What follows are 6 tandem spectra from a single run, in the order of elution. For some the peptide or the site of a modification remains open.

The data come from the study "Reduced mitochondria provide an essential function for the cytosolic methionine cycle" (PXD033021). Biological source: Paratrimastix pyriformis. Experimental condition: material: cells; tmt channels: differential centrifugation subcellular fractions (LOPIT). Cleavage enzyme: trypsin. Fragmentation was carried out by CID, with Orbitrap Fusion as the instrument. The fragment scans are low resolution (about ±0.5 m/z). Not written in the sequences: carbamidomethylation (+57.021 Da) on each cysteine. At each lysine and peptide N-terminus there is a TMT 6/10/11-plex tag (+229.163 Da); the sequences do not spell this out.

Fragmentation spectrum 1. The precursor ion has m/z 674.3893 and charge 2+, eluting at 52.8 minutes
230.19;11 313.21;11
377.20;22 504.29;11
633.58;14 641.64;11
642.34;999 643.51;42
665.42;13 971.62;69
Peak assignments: 504.29 -> y(2)+ +QK | 971.62 -> y(6)+ | 377.20 -> b(1)+ +M[Oxidation]
Assignment: M[Oxidation]PLQEQK (high)
Mods: oxidation on M1; Calculated monoisotopic mass: 1346.7634 Da; Measured neutral mass: 1346.764 Da; Order taken from the database: P2-E5, Q6-K7

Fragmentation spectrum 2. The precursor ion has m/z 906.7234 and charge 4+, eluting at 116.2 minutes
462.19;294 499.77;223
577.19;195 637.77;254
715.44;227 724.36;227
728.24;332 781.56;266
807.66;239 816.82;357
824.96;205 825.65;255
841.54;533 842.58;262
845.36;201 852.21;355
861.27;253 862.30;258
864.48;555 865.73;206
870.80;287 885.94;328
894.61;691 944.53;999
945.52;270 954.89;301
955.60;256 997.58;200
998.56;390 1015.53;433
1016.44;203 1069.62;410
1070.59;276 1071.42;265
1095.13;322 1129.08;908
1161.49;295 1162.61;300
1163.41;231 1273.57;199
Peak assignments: 944.53 -> y(10)+ | 1015.53 -> y(11)+ +A | 728.24 -> b(6)+ | 954.89 -> b(19)++ | 997.58 -> y(11)-H2O+ | 781.56 -> b(7)-H2O+ | 945.52 -> y(10)+ M+1 | 1016.44 -> y(11)+ M+1
Assignment: AALVSGAAGAPQVDVEAGNSVEATTLAPSAPSSATAR (low)
Measured neutral mass: 3622.864 Da

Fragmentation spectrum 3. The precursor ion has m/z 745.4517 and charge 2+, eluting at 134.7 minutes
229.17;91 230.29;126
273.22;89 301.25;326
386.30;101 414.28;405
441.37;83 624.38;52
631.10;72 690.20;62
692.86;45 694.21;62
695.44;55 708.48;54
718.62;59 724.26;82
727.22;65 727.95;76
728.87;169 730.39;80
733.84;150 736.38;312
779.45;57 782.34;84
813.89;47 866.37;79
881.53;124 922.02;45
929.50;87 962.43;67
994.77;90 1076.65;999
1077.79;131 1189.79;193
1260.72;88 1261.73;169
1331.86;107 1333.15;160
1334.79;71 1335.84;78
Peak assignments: 708.48 -> y(6)+ | 779.45 -> y(7)+ +A | 866.37 -> y(8)+ +S | 1076.65 -> y(10)+ +PL | 1189.79 -> y(11)+ +L | 301.25 -> b(1)+ +A | 414.28 -> b(2)+ +L | 624.38 -> b(4)+ +PL | 782.34 -> b(6)+ +SA | 881.53 -> b(7)+ +V | 994.77 -> b(8)+ +L | 962.43 -> y(9)-NH3+ | 273.22 -> a(1)+ | 386.30 -> a(2)+ | 736.38 -> prec-H2O++ | 1077.79 -> y(10)+ M+1
Assignment: ALPLSAVLFSSR (very high)
Mods: only the fixed ones; Calculated monoisotopic mass: 1488.8867 Da; Measured neutral mass: 1488.889 Da; Order taken from the database: P3-L4, F9-R12

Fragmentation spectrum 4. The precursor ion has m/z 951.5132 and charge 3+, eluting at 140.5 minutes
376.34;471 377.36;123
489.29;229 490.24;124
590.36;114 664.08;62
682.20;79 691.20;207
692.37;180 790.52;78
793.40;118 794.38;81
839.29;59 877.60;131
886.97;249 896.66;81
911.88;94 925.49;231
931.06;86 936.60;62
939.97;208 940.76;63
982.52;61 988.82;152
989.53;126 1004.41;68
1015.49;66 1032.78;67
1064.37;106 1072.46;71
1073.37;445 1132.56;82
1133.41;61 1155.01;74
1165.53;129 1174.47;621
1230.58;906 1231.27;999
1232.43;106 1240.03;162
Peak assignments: 376.34 -> y(1)+ +K | 489.29 -> y(2)+ +I | 590.36 -> y(3)+ +T | 790.52 -> y(5)+ +VT | 877.60 -> y(6)+ +S | 925.49 -> y(16)++ | 982.52 -> y(17)++ +I | 793.40 -> b(5)+ | 839.29 -> b(14)++ | 988.82 -> b(17)++ +IDA | 1132.56 -> b(20)++ +SVT | 1072.46 -> b(19)-H2O++
Assignment: M[Oxidation]TSVEPIDTAALDSIDASVTTIK (very high)
Mods: oxidation on M1; Calculated monoisotopic mass: 2851.5142 Da; Measured neutral mass: 2851.518 Da; Order taken from the database: M1-E5, D8-S14, I15-A17, V19-T20

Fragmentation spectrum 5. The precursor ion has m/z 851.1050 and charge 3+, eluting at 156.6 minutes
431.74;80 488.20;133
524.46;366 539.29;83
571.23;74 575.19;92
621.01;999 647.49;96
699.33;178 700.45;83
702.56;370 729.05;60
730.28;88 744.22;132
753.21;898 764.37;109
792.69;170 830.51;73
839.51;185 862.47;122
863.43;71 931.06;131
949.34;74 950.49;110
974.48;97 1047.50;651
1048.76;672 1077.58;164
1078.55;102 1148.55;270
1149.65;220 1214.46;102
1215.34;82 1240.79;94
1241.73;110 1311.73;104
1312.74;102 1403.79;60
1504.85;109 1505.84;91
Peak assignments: 488.20 -> y(4)+ | 764.37 -> y(6)+ +FE | 950.49 -> y(8)+ +GE | 524.46 -> y(9)++ +P | 1148.55 -> y(10)+ +T | 575.19 -> y(10)++ | 1311.73 -> y(11)+ +Y | 571.23 -> b(3)+ +DLL | 699.33 -> b(4)+ +Q | 862.47 -> b(5)+ +Y | 431.74 -> b(5)++ | 949.34 -> b(6)+ +S | 1077.58 -> b(7)+ +Q | 539.29 -> b(7)++ | 621.01 -> b(8)++ +Y | 1403.79 -> b(9)+ +Y | 702.56 -> b(9)++ | 1504.85 -> b(10)+ +T | 753.21 -> b(10)++ | 647.49 -> y(11)-H2O++ | 729.05 -> y(12)-H2O++ | 1047.50 -> y(9)+ or y(17)++ | 700.45 -> b(4)+ M+1 | 863.43 -> b(5)+ M+1 | 1078.55 -> b(7)+ M+1 | 1149.65 -> y(10)+ M+1 | 1312.74 -> y(11)+ M+1 | 1505.84 -> b(10)+ M+1
Assignment: DLLQYSQYYTPGEFESLLR (very high)
Mods: only the fixed ones; Calculated monoisotopic mass: 2550.2845 Da; Measured neutral mass: 2550.293 Da; Order taken from the database: D1-L3, G12-E13, F14-E15, S16-R19

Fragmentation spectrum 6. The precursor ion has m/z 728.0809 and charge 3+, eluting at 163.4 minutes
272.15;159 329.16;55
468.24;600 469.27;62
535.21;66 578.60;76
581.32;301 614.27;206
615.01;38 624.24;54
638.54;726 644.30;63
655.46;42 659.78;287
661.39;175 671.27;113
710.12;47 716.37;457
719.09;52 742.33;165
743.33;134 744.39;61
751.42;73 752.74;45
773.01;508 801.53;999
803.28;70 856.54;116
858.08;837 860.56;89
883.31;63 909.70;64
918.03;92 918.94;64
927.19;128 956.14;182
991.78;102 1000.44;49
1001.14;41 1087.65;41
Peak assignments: 272.15 -> y(2)+ +PR | 468.24 -> y(4)+ +PV | 581.32 -> y(5)+ +L | 638.54 -> y(6)+ +G | 751.42 -> y(7)+ +L | 671.27 -> b(4)+ | 742.33 -> b(5)+ +A | 1087.65 -> b(8)+ +PTF | 624.24 -> b(9)++ +C | 659.78 -> b(10)++ +A | 716.37 -> b(11)++ +L | 773.01 -> b(12)++ +L | 801.53 -> b(13)++ +G | 858.08 -> b(14)++ +L | 956.14 -> b(16)++ +PV | 469.27 -> y(4)+ M+1
Assignment: NVDIAPTFCALLGLPVPR (high)
Mods: only the fixed ones; Calculated monoisotopic mass: 2181.2183 Da; Measured neutral mass: 2181.221 Da; Order taken from the database: N1-I4, P6-F8, P15-V16, P17-R18